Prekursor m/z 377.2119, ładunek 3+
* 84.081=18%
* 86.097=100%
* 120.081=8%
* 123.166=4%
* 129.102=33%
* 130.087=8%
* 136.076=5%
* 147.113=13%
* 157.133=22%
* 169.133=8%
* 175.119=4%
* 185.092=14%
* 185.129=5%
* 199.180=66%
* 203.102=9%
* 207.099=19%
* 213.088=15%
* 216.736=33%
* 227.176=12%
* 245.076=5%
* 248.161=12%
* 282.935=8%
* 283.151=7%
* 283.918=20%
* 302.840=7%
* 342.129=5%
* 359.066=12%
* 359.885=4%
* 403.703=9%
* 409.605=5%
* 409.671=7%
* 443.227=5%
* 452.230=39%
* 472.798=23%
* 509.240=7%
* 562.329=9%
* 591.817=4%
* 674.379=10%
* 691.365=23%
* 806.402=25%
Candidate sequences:
#1 LLPDETGRTK | 99%
PTMs: none; Chemical formula: C48H84N14O17; Calculated mass: 1128.6139 Da; Intensity explained: 64%; Backbone bonds with an ion: 6 of 9; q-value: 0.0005; Precursor neutral mass: 1128.614 Da
Peak annotations: 147.113 y1+ | 248.161 y2+ | 562.329 y5+ | 691.365 y6+ | 806.402 y7+ | 403.703 y7++ | 452.230 y8++ | 227.176 b2+ | 129.102 y1-H2O+ | 130.087 y1-NH3+ | 443.227 y8-H2O++ | 199.180 a2+ | 185.092 int PD-CO | 213.088 int PD | 245.076 int DE | 342.129 int PDE | 84.081 imm. K-NH3 | 86.097 imm. L/I

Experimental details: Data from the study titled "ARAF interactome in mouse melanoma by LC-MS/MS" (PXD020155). organism=Mus musculus. Recorded for this sample: strain: NRAS-mutated mouse melanoma cells; material: cultured melanoma cells; medium: HAM F-12 with 10% fetal bovine serum; extract: anti-ARAF immunoprecipitation, on-bead tryptic digest. The digest was prepared with trypsin. Spectra were recorded on Q Exactive HF-X using HCD fragmentation.